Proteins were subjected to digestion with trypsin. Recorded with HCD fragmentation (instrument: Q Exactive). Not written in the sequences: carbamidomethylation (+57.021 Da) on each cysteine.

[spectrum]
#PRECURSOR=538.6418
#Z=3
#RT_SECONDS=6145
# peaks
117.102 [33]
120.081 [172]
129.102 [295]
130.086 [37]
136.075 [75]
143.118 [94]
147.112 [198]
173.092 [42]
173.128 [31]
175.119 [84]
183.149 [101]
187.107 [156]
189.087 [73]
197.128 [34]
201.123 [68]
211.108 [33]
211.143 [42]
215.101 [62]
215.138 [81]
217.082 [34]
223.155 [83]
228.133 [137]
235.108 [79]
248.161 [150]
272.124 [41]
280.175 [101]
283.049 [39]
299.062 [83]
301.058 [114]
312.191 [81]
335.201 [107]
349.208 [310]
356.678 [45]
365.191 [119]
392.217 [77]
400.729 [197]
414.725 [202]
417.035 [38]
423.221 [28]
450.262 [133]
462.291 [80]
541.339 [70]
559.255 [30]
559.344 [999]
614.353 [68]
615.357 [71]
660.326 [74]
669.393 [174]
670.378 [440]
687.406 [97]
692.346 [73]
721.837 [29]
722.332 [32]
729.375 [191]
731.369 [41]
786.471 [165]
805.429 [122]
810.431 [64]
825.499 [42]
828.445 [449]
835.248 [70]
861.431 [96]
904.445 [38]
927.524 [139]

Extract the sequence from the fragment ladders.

The precursor at m/z 538.6418, charge 3+, has a neutral mass of 1612.904 Da.

y ions: C-terminus first, starting mass water plus a proton (19.018):
y1 147.112: +128.094 = K
y2 248.161: +101.049 = T
y3 349.208: +101.047 = T
y4 462.291: +113.083 = L/I
y5 559.344: +97.053 = P
y6 687.406: +128.062 = Q
y7 786.471: +99.065 = V
How far from the last y ion to MH+? 827.44 = an unassigned stretch

b series, N-terminal residue first, counted from a proton (1.007):
b? 614.353: +613.346 = an unassigned stretch
b? 729.375: +115.022 = D
b? 828.445: +99.070 = V
b? 927.524: +99.079 = V

So far the sequence reads [613.346]DVVQPLTTK, with masses in place of the unread parts. Each L may be isoleucine.

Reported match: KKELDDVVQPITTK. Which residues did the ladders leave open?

- KKELD: calculated 613.344, observed 613.346
Calculated mass 1612.904 Da; observed 1612.904 Da.

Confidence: 99%
Peak assignments: 129.102 (b(2)²⁺), 130.086 (y(1)-NH3), 147.112 (y(1)), 183.149 (internal-PI-CO), 187.107 (internal-DV-CO), 197.128 (internal-IT-H2O), 211.143 (internal-PI), 215.101 (internal-DV), 215.138 (internal-IT), 228.133 (internal-VQ), 248.161 (y(2)), 280.175 (y(5)²⁺), 312.191 (internal-PIT), 335.201 (y(6)-H2O²⁺), 349.208 (y(3)), 356.678 (b(6)-NH3²⁺), 365.191 (b(6)²⁺), 414.725 (b(7)²⁺), 462.291 (y(4)), 541.339 (y(5)-H2O), 559.344 (y(5)), 614.353 (b(5)), 669.393 (y(6)-H2O), 670.378 (y(6)-NH3), 687.406 (y(6)), 729.375 (b(6)), 786.471 (y(7)), 810.431 (b(7)-H2O), 828.445 (b(7)), 927.524 (b(8))